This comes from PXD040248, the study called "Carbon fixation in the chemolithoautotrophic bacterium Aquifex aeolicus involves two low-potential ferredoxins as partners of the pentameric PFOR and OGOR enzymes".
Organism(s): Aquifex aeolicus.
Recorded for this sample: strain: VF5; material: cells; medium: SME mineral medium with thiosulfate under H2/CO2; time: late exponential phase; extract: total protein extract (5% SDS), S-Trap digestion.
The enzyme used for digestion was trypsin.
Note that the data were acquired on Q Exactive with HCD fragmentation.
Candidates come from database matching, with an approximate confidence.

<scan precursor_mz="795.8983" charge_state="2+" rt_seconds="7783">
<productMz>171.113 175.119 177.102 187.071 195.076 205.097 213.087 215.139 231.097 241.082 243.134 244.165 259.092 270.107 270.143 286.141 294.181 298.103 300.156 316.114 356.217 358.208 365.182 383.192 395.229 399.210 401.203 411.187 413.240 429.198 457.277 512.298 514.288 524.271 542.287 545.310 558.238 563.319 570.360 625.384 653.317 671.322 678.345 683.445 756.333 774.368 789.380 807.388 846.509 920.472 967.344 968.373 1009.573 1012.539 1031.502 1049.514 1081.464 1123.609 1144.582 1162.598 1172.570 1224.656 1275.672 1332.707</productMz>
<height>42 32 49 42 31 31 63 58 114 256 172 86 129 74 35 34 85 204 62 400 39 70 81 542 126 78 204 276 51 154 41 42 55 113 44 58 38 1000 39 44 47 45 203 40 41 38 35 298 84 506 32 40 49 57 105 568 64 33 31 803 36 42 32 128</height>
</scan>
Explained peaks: {"294.18": "y2", "395.23": "y3", "563.32": "y5", "678.35": "y6", "807.39": "y7", "920.47": "y8", "1049.51": "y9", "1162.60": "y10", "1275.67": "y11", "1332.71": "y12", "259.09": "b2", "316.11": "b3", "429.20": "b4", "542.29": "b5", "671.32": "b6", "545.31": "y5-H2O", "789.38": "y7-H2O", "1031.50": "y9-H2O", "1144.58": "y10-H2O", "241.08": "b2-H2O", "298.10": "b3-H2O", "411.19": "b4-H2O", "524.27": "b5-H2O", "653.32": "b6-H2O", "231.10": "a2", "401.20": "a4", "514.29": "a5", "171.11": "internal GI", "187.07": "internal EG", "213.09": "internal DP", "215.14": "internal LE-CO", "243.13": "internal LE", "270.14": "internal PAT", "300.16": "internal EGI", "356.22": "internal ILE", "413.24": "internal EGIL"}
Proposed peptide: EEGILELEDPATFK
Assignment confidence: high
Runners-up: none
Elemental formula: C71H111N15O26
Calculated mass: 1589.7825 Da
Precursor mass error: -0.3 ppm
Intensity explained: 78%
Backbone bonds with an ion: 10 of 13
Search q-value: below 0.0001
Taxon: Aquifex aeolicus
Neutral mass: 1589.782 Da
Order not shown by the fragments: P10-A11, F13-K14
Probably co-isolated: GFYTNYYLIVNPK (2+, m/z 796.41): b2 205.10, y2 244.17, y3 358.21, y4 457.28, y5 570.36, y6 683.45, y7 846.51, y8 1009.57, y9 1123.61, y10 1224.66